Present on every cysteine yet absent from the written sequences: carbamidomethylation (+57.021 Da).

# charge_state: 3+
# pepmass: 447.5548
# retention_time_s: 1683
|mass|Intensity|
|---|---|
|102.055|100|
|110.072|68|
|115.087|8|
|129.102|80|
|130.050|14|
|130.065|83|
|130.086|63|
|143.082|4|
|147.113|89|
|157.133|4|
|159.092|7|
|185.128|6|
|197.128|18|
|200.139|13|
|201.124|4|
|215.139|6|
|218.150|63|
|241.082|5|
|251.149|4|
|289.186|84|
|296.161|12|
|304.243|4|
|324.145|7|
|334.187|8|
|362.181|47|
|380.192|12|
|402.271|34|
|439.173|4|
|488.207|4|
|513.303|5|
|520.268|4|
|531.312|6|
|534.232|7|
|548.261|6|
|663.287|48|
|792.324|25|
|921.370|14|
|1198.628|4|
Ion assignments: {"147.113": "y1+ +K", "218.150": "y2+ +A", "289.186": "y3+ +A", "402.271": "y4+ +I", "531.312": "y5+ +E", "380.192": "b3+ +ELH", "129.102": "y1-H2O+", "130.086": "y1-NH3+", "200.139": "y2-H2O+", "201.124": "y2-NH3+", "513.303": "y5-H2O+", "362.181": "b3-H2O+", "548.261": "b4-H2O+", "663.287": "b5-H2O+", "792.324": "b6-H2O+", "921.370": "b7-H2O+", "102.055": "a1+", "215.139": "a2+", "115.087": "int AA-CO", "143.082": "int AA", "157.133": "int IA-CO", "185.128": "int IA", "251.149": "int LH", "324.145": "int HW", "439.173": "int HWD", "110.072": "imm(H)", "159.092": "imm(W)"}
Putative peptide: ELHWDEEIAAK
Reliability: very strong, 99%
PTMs: none; Error: +1.3 ppm; Intensity explained: 83%

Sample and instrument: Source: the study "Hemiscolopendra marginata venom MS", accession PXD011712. Material from Hemiscolopendra marginata was analysed. Recorded for this sample: material: whole venom; treatment: spiked with E. coli protein standards. Digest: trypsin. Acquired on Q Exactive.